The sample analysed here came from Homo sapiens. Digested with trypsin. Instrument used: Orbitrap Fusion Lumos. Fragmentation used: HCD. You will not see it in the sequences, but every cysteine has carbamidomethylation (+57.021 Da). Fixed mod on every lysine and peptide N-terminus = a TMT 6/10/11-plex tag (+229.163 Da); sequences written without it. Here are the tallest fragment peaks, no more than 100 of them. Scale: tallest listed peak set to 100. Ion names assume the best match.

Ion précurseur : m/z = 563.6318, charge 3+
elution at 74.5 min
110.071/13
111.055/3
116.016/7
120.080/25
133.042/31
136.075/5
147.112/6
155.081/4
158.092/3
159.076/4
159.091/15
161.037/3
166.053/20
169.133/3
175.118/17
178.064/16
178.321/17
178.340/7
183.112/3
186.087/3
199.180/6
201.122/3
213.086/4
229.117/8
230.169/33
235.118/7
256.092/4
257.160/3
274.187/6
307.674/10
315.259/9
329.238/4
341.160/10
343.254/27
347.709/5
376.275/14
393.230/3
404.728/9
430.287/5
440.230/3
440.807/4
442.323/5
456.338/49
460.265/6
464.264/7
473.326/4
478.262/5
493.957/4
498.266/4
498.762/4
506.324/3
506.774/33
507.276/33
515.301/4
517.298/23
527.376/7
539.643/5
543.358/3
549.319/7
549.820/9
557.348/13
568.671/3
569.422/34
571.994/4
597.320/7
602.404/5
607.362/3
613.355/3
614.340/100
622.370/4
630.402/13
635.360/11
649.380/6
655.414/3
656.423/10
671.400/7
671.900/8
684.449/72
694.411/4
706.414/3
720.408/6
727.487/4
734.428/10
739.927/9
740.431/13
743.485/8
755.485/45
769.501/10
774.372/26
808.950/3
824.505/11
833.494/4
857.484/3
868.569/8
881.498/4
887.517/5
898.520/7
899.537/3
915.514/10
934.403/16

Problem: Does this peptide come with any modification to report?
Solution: Yes, it carries deamidation on N4.

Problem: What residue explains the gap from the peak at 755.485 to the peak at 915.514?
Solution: Observed 160.029, residue mass 160.031, matched to cysteine (C) with carbamidomethylation.

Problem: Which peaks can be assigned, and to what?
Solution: 175.118 -> y1, 274.187 -> y2, 460.265 -> y3, 614.340 -> y5, 307.674 -> y5²⁺, 774.372 -> y6, 934.403 -> y7, 343.254 -> b1, 456.338 -> b2, 569.422 -> b3, 684.449 -> b4, 755.485 -> b5, 915.514 -> b6, 158.092 -> y1-NH3, 257.160 -> y2-NH3, 597.320 -> y5-NH3, 315.259 -> a1, 727.487 -> a5, 887.517 -> a6, 155.081 -> int. PG, 201.122 -> int. LN(+0.98)-CO, 229.117 -> int. LN(+0.98), 341.160 -> int. PGW, 440.230 -> int. PGWV, 133.042 -> Imm-C(cam), 159.091 -> Imm-W, 230.169 -> cleaved tag

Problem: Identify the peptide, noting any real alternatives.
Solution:
#1 ILLN(+0.98)ACCPGWVR - 99%